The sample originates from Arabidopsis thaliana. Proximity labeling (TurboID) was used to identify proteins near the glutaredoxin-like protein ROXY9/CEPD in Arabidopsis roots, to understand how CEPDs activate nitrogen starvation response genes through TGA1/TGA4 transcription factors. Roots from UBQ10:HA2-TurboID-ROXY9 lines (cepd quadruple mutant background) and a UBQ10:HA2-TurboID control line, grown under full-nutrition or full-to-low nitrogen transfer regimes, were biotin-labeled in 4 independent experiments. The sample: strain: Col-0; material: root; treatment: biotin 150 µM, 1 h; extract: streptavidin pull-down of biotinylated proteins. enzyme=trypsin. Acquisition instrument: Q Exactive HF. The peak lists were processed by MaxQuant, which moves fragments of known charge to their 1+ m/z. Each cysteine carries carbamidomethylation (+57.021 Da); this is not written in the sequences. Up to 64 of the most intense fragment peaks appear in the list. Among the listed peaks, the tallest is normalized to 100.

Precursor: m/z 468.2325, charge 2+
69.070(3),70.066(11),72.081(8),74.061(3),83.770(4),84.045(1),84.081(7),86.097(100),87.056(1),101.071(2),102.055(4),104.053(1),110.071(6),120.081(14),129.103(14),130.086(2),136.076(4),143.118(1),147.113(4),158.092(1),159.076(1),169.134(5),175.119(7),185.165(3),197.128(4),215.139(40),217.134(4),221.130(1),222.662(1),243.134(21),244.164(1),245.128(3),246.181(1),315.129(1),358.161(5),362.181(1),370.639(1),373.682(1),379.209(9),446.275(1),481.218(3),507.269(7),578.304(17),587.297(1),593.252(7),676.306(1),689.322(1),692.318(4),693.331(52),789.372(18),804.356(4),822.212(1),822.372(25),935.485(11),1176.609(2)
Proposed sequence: IEDAQGFR (confidence 99%)
Mods: none; Formula: C40H62N12O14; Calculated monoisotopic mass: 934.4508 Da; Precursor error: -0.4 ppm; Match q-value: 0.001; Measured neutral mass: 934.450 Da; Order not shown by the fragments: G6-F7
Matched peaks: L/I immonium (86.10); y6 (693.33); a2 (215.14); y7 (822.37); b2 (243.13); y5 (578.30); F immonium (120.08); y3 (379.21); y1 (175.12); y4 (507.27); b3 (358.16); E immonium (102.06); y7-H2O (804.36); Q immonium (101.07); y1-NH3 (158.09); E-H2O immonium (84.05); y3-NH3 (362.18); internal DAQ (315.13); y6-NH3 (676.31)